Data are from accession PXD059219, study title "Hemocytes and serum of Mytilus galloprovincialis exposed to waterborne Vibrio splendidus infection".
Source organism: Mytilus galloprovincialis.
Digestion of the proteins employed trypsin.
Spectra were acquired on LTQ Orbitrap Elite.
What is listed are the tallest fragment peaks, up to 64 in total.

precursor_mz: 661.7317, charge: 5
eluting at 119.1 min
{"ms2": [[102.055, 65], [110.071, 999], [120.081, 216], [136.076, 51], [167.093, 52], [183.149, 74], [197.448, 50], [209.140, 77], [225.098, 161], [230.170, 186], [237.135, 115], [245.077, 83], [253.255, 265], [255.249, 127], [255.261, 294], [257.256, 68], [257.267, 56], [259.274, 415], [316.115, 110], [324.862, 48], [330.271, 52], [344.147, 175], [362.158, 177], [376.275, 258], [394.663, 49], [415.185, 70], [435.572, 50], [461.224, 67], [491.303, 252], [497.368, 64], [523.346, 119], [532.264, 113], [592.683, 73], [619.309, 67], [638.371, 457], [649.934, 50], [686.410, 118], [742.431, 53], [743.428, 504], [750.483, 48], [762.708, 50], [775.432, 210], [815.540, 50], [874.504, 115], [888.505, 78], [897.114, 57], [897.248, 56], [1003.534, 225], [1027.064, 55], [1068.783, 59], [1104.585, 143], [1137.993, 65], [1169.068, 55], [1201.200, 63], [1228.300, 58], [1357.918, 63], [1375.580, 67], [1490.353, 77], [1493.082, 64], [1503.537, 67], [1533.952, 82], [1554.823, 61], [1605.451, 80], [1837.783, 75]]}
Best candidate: SHHVAFSAELTHPIENM(ox)VADEVVHFDK(tmt)
Confidence: likely
Alternatives: SHHVAFSAELTHP(ox)IENMVADEVVHFDK(tmt) (long shot)
The peaks do not settle the modification site.
Species: Mytilus galloprovincialis; Measured neutral mass: 3303.622 Da
Fragment annotation (top candidate): 102.055 -> imm(E) | 110.071 -> imm(H) | 120.081 -> imm(F) | 225.098 -> b2 | 230.170 -> tag ion | 316.115 -> internal-ADE | 344.147 -> b3-H2O | 362.158 -> b3 | 376.275 -> y1 | 415.185 -> internal-VADE | 461.224 -> b4 | 491.303 -> y2 | 532.264 -> b5 | 638.371 -> y3 | 775.432 -> y4 | 874.504 -> y5